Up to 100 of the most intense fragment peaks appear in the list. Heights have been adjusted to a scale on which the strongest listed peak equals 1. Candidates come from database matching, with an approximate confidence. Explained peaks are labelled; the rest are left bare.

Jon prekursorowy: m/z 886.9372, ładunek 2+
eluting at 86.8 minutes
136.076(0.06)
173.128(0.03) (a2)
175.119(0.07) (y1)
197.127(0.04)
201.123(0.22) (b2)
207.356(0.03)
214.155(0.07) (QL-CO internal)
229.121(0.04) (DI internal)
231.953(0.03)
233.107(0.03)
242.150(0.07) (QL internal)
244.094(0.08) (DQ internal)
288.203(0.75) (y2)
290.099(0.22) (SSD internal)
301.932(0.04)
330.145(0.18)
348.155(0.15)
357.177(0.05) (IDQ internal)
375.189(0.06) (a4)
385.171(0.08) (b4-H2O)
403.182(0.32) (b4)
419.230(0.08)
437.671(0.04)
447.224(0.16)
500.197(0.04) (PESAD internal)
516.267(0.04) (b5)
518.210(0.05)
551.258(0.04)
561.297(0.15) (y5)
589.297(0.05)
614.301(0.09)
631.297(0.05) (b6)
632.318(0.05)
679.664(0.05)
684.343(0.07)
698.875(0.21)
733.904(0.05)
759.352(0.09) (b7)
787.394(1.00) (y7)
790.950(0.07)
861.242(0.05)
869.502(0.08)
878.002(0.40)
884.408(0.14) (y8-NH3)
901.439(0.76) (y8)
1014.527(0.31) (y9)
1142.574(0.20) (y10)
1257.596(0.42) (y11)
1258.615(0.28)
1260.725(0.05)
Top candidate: ISSDIDQLNPESADLR
How sure: confident, 99%
Mods: none | Error: +0.6 ppm | Share of listed intensity explained: 68% | Backbone bonds with an ion: 10 of 15 | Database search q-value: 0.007 | Source protein: Peroxisome proliferator-activated receptor gamma (PPARG, P37231) | Specificity: one end was not made by the enzyme | Residues the ladder does not order: I1-S2, S3-D4, P10-E11, S12-D14

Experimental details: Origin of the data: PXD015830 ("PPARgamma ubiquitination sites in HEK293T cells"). Organism of origin: Homo sapiens. SDS-PAGE gel bands destained, reduced with DTT, alkylated with iodoacetamide, in-gel trypsin digestion, peptides extracted with 60% ACN/0.1% TFA; LC-MS/MS on Q Exactive. Experimental condition: strain: HEK293T. For digestion, trypsin was used. The data come from Q Exactive.